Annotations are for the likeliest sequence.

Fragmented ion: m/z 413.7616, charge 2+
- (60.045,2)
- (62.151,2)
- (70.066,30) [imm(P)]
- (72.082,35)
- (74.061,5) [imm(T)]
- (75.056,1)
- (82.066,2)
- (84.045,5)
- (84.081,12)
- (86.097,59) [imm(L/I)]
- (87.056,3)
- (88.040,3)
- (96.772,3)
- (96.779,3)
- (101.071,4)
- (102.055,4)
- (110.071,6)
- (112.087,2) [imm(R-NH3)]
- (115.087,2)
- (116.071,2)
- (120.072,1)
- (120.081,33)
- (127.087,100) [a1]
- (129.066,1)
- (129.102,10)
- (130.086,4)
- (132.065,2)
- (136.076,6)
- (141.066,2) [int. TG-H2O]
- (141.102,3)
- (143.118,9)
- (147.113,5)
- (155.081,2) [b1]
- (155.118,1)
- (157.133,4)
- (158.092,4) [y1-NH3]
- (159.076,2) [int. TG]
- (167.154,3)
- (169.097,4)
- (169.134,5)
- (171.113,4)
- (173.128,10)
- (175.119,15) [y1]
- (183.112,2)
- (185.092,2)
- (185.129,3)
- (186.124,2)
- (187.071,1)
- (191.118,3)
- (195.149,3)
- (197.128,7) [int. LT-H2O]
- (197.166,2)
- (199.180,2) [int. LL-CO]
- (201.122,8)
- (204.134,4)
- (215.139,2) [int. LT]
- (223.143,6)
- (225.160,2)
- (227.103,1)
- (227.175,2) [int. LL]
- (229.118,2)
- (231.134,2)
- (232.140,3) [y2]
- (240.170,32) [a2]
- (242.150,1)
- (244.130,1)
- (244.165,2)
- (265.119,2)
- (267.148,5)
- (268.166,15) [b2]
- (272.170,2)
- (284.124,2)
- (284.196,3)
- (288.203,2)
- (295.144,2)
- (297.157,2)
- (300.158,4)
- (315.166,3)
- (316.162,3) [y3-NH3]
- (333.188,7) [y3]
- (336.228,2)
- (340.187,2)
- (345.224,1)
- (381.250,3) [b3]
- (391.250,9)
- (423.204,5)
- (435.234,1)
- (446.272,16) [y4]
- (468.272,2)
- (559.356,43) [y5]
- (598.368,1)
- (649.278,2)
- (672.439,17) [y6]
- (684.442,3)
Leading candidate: [+57.0215]-PLLLTGR
How sure: 85%
Molecular formula: C37H67N11O10 | Calculated mass: 825.5072 Da | Share of listed intensity explained: 56% | Bonds covered: 6 of 6 | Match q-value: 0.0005 | Observed mass: 825.509 Da | Order taken from the database: none

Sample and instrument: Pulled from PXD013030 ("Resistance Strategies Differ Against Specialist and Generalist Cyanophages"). Sample details: organism: Synechococcus; treatment: cyanophage infection. Proteins were cut into peptides with trypsin. For these measurements the instrument was Q Exactive and fragmentation was done by HCD.